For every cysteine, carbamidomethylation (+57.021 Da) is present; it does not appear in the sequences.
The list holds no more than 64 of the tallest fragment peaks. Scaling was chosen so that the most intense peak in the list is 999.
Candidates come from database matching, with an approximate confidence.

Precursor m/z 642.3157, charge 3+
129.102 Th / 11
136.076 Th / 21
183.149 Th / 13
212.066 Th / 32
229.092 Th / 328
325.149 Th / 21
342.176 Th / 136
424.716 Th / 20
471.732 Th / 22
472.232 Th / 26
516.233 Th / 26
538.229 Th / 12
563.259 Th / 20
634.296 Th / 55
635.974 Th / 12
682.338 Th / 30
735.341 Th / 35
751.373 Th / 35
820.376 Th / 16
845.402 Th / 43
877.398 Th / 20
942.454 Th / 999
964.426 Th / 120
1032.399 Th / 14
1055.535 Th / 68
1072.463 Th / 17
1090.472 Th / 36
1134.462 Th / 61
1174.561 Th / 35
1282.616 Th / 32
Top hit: HKQEDIPISGWAVECR, 90%
Modifications: only the fixed ones
Formula: C83H129N25O26S
Theoretical neutral mass: 1923.9261 Da
Precursor mass error: -0.4 ppm
Intensity explained: 14%
Cleavages seen: 7 of 15
Protein match: Propionyl-CoA carboxylase alpha chain, mitochondrial (Pcca, Q91ZA3)
Position in protein: 380-395
Organism: Mus musculus
Measured neutral mass: 1923.925 Da
Residues whose order the peaks leave open: H1-I6, V13-R16
Assigned peaks: {"964.426": "y8", "634.296": "y5", "1174.561": "y10", "751.373": "b6", "424.716": "b7^2", "877.398": "y7", "563.259": "y4", "820.376": "y6"}

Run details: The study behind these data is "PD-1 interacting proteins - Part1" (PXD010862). The sample comes from Mus musculus. Conditions of this sample: material: CD4+ effector T cells; extract: Strep-Tactin affinity purification of PD-1 complexes. Enzyme: trypsin. Spectra were acquired on Orbitrap Fusion Lumos. The software merged each recognised isotope cluster into one peak at charge 1.